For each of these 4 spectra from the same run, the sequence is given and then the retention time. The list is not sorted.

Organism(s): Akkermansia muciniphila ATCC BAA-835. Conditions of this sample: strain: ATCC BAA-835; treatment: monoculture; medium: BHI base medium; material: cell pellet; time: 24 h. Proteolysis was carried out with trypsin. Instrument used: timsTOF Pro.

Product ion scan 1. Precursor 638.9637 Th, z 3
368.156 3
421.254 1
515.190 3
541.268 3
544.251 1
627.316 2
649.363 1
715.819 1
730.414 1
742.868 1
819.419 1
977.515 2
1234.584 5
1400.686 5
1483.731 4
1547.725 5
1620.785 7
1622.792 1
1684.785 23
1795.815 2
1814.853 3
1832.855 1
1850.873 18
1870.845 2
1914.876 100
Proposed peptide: TEHM[Oxidation]FFEGDRIDFVR (firm, 99%)
Annotated peaks:
368.156	b3
421.254	y3
515.190	b4
627.316	y10²⁺
649.363	y5
977.515	y8
1400.686	y11
1483.731	y12-CH4SO
1547.725	y12
1620.785	y13-CH4SO
1684.785	y13
1795.815	y14-H2O
1914.876	precursor
Eluted at 16.8 min

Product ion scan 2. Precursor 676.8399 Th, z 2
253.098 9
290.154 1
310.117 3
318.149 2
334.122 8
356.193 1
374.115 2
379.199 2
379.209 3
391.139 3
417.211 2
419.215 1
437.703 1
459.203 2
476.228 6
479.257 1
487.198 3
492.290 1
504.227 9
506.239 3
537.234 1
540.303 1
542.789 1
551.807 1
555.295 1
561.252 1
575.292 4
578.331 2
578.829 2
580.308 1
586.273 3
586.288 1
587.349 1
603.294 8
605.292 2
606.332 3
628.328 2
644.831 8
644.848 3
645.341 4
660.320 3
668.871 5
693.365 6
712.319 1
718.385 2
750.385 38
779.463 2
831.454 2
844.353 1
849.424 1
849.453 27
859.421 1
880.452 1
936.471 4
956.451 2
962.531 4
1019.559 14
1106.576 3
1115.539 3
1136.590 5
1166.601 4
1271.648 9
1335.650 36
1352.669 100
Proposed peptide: WM[Oxidation]GLVGSNIFGR (firm, 99%)
Annotated peaks:
318.149	int M[Oxidation]GL
334.122	b2
379.209	y3
391.139	b3
476.228	a4
492.290	y4
504.227	b4
575.292	y11-NH3²⁺
603.294	b5
606.332	y5
660.320	b6
693.365	y6
750.385	y7
831.454	y8-H2O
844.353	b8-NH3
849.453	y8
956.451	b9-H2O
962.531	y9
1019.559	y10
1166.601	y11
1352.669	precursor
Eluted at 21.2 min

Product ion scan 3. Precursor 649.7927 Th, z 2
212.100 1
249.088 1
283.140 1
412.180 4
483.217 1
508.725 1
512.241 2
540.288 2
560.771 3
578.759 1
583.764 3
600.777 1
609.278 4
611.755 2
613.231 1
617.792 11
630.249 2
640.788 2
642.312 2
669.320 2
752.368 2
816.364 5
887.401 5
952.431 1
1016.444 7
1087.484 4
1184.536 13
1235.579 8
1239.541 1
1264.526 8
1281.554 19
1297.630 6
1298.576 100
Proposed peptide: NPAEAM[Oxidation]EHIDR (firm, 99%)
Annotated peaks:
212.100	b2
283.140	b3
412.180	b4
483.217	b5
508.725	y8²⁺
540.288	y4
583.764	y10-H2O²⁺
613.231	b6-NH3
617.792	precursor-CH4SO²⁺
630.249	b6
640.788	precursor-H2O²⁺
669.320	y5
752.368	y6-CH4SO
816.364	y6
887.401	y7
1016.444	y8
1087.484	y9
1184.536	y10
1298.576	precursor
Eluted at 7.2 min

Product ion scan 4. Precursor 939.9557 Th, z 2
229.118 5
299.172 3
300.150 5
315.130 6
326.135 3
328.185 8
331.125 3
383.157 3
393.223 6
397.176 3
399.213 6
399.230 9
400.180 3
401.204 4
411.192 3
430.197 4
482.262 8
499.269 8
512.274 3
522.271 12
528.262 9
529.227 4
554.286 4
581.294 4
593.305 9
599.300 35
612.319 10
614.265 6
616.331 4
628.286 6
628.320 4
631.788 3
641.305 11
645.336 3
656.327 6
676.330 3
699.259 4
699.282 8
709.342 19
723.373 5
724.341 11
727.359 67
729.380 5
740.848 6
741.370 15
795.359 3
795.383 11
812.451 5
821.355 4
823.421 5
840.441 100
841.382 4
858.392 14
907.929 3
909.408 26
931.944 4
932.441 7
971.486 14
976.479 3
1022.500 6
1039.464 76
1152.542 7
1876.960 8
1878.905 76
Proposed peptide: VVEAEAQIPM[Oxidation]AMAEAFR (firm, 99%)
Annotated peaks:
328.185	b3
393.223	y3
400.180	int AEAQ
522.271	y4
528.262	b5
581.294	b6-H2O
593.305	y5
599.300	b6
676.330	y12²⁺
709.342	b7-H2O
724.341	y6
727.359	b7
740.848	y13²⁺
795.383	y7
812.451	a8
823.421	b8-NH3
840.441	b8
1039.464	y9
1152.542	y10
1878.905	precursor
Probably co-isolated: DLALNEAMIPLGSC[Carbamidomethyl]TM[Oxidation]K (2+, m/z 940.45): b2 229.118, y6 699.282, y8 909.408, b9 971.486, y9 1022.500
Eluted at 21.2 min